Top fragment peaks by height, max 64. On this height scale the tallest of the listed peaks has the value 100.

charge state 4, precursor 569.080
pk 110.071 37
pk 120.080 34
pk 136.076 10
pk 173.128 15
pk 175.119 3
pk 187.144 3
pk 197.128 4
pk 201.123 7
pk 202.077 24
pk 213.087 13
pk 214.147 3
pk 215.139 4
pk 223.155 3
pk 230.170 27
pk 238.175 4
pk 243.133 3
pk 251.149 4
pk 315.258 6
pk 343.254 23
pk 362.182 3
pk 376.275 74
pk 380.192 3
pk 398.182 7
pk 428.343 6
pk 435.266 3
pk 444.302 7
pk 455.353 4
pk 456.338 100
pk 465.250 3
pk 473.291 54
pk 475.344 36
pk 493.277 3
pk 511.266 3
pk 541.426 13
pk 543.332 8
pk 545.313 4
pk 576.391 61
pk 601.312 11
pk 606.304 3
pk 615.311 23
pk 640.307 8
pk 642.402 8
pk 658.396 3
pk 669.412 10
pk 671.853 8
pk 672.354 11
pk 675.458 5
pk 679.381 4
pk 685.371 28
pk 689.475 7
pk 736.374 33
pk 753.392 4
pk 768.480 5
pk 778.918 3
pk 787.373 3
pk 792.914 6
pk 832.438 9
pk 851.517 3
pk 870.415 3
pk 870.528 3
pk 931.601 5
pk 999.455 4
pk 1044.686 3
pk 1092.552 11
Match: K(tmt)DPDFPYHIEIITVK(tmt) (prob. 98%)
Mods: a TMT 6/10/11-plex tag on K1 and a TMT 6/10/11-plex tag on K15
Elemental formula: C102[13C]8H171N21[15N]2O28
Calculated monoisotopic mass: 2272.2873 Da
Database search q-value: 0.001
Observed mass: 2272.291 Da
Residues whose order the peaks leave open: K1-D2, P3-D4
Peak annotations: y1 = 376.275; y2 = 475.344; y2++ = 238.175; y3 = 576.391; y4 = 689.475; y6 = 931.601; y7 = 1044.686; b2 = 473.291; b4 = 685.371; b5 = 832.438; b6++ = 465.250; b7 = 1092.552; b8++ = 615.311; b9++ = 671.853; b10++ = 736.374; b11++ = 792.914; b8-H2O++ = 606.304; internal-TV-CO = 173.128; internal-IT-CO = 187.144; internal-IT-H2O = 197.128; internal-TV = 201.123; internal-DP = 213.087; internal-IT = 215.139; internal-HI-CO = 223.155; internal-IE = 243.133; internal-HI = 251.149; internal-HIE-H2O = 362.182; internal-HIE = 380.192; internal-PYH = 398.182; internal-HIEI = 493.277; internal-PYHI = 511.266; internal-PYHIE = 640.307; internal-PYHIEI = 753.392; immonium H = 110.071; immonium F = 120.080; immonium Y = 136.076; intact tag = 230.170; b9++ 13C = 672.354

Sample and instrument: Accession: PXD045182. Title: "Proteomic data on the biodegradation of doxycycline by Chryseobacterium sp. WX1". The sample was prepared from Chryseobacterium sp. P567. Conditions of this sample: strain: WX1; material: cells; time: 24 h; medium: doxycycline degradation medium. The sample was digested using trypsin. Setup: Orbitrap Exploris 480, HCD.